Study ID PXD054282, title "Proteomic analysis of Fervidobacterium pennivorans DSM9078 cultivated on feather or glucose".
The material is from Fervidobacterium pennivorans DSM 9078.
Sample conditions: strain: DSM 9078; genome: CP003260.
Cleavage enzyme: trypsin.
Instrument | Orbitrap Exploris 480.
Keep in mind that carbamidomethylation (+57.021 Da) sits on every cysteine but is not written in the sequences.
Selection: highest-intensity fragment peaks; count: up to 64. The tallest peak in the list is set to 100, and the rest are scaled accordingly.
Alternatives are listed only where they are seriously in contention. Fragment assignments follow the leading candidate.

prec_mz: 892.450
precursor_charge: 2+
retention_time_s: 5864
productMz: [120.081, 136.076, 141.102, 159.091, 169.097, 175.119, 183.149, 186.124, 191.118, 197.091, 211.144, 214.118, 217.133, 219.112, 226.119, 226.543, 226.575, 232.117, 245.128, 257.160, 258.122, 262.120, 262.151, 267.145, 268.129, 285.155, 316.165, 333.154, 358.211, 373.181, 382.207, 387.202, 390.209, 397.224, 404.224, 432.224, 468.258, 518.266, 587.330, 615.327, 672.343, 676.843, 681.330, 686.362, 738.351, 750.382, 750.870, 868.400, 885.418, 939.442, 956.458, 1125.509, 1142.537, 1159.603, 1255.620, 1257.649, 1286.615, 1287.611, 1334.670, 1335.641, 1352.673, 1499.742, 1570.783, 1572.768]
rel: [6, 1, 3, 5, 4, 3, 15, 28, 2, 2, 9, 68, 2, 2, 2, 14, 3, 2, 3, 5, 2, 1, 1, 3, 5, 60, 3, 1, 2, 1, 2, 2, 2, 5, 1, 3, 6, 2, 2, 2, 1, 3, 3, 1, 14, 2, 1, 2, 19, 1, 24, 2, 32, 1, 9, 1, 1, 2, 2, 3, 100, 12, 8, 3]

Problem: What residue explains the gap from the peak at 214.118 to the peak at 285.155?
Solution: Difference 71.037, in line with alanine (A) (residue mass 71.037).

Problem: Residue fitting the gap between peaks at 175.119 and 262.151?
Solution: Taking the difference yields 87.032, in agreement with serine (S), residue mass 87.032.

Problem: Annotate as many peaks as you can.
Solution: 175.12 y1 +R, 262.15 y2 +S, 390.21 y3 +Q, 518.27 y4 +Q, 681.33 y5 +Y, 738.35 y6 +G, 885.42 y7 +F, 956.46 y8 +A, 1142.54 y9 +W, 1255.62 y10 +I, 1352.67 y11 +P, 676.84 y11^2, 1499.74 y12 +F, 750.38 y12^2, 1570.78 y13 +A, 214.12 b2 +NV, 285.16 b3 +A, 432.22 b4 +F, 373.18 y3-NH3, 868.40 y7-NH3, 1125.51 y9-NH3, 1334.67 y11-H2O, 1335.64 y11-NH3, 197.09 b2-NH3, 267.15 b3-H2O, 268.13 b3-NH3, 186.12 a2, 257.16 a3, 183.15 internal PI-CO, 191.12 internal AF-CO, 211.14 internal PI, 217.13 internal FP-CO, 219.11 internal AF, 245.13 internal FP, 258.12 internal WA, 316.17 internal AFP, 358.21 internal FPI, 397.22 internal PIW, 468.26 internal PIWA, 615.33 internal PIWAF, 120.08 imm(F), 136.08 imm(Y), 159.09 imm(W)

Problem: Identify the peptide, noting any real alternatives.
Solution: NVAFPIWAFGYQQSR [firm, 99%]

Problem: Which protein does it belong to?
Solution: Family 31 glycosyl hydrolase, alpha-glucosidase (Ferpe_1831, H9UED9), residues 172 to 186.

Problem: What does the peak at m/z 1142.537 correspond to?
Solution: The m/z 1142.537 peak is y9, meaning the last 9 residues (WAFGYQQSR), charge 1+.

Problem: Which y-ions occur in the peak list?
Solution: y1, y2, y3, y4, y5, y6, y7, y8, y9, y10, y11, y12 and y13.